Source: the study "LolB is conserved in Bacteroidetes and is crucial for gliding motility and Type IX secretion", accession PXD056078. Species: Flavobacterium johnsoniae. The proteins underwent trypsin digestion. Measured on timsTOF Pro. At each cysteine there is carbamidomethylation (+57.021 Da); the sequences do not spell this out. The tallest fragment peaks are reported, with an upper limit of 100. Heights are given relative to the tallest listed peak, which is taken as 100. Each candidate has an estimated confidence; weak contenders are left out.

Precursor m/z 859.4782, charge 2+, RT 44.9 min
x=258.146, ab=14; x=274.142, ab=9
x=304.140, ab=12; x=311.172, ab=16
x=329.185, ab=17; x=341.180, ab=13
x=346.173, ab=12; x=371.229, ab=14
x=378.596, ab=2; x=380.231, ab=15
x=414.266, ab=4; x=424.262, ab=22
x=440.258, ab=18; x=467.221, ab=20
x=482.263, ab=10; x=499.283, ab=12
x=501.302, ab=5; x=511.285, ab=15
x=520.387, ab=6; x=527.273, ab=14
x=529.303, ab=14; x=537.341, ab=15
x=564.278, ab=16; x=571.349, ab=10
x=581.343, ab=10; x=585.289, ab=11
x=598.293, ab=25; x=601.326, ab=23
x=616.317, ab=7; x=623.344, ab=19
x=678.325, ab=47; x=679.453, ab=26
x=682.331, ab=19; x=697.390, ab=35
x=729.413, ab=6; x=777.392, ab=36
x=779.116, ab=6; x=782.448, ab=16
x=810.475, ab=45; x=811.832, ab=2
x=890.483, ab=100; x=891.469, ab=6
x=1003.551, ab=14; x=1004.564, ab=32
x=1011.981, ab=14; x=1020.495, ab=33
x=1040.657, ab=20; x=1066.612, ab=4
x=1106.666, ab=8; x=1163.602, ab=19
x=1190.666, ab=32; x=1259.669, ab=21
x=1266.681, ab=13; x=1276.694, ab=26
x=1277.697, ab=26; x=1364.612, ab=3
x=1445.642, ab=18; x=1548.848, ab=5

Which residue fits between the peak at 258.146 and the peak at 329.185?
The peaks are 71.039 apart, matching alanine (A) with residue mass 71.037.

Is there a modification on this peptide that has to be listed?
Modifications to report: none.

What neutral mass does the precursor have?
1716.942 Da, which is the difference m/z − 1.00728 multiplied by 2.

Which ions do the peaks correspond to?
| m/z | ion |
|---|---|
| 564.28 | y5 |
| 678.33 | y6 |
| 777.39 | y7 |
| 890.48 | y8 |
| 1003.55 | y9 |
| 1276.69 | y12 |
| 258.15 | b3 |
| 329.19 | b4 |
| 529.30 | b6 |
| 1259.67 | y12-17 |
| 311.17 | b4-18 |
| 424.26 | b5-18 |
| 511.29 | b6-18 |
| 697.39 | b8-18 |
| 810.48 | b9-18 |
| 501.30 | a6 |
| 274.14 | int(SSV) |
| 371.23 | int(VSAI) |
| 1277.70 | y12 13C |

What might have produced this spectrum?
- AVSAISSVILVNCSGLK | confident, 99%

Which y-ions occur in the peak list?
y5, y6, y7, y8, y9 and y12.

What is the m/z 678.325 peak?
The peak at m/z 678.325 is assigned to y6, which represents the last 6 residues (NCSGLK), charge 1+.

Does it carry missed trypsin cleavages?
No missed cleavages.

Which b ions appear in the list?
b3, b4 and b6.